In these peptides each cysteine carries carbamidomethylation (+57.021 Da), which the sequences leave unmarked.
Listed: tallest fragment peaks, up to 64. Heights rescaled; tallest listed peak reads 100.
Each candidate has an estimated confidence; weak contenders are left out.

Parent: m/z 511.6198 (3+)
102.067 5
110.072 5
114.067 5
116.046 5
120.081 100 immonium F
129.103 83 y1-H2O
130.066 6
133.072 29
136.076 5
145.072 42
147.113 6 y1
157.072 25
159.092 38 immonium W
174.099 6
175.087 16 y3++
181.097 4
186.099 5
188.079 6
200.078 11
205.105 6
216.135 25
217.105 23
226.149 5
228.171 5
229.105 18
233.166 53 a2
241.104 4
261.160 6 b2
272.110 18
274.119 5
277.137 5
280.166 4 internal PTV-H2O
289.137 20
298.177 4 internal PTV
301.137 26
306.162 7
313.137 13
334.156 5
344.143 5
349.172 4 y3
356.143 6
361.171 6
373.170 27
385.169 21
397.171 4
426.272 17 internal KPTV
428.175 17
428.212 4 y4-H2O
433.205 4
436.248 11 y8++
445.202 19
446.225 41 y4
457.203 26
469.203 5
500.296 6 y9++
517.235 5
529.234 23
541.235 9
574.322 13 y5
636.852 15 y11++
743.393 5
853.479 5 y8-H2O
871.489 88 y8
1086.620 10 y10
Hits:
  LFWSKPTVKPSDK: 99%
Mods: none
Molecular formula: C73H113N17O19
Calculated monoisotopic mass: 1531.8399 Da
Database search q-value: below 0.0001
Protein match: CD109 antigen (Cd109, Q8R422)
Observed mass: 1531.838 Da
Order not shown by the fragments: L1-F2, P6-V8, S11-D12

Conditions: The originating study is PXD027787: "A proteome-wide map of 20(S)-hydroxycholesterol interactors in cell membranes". The sample was sourced from Mus musculus. The protease used was trypsin. Fragmented using HCD.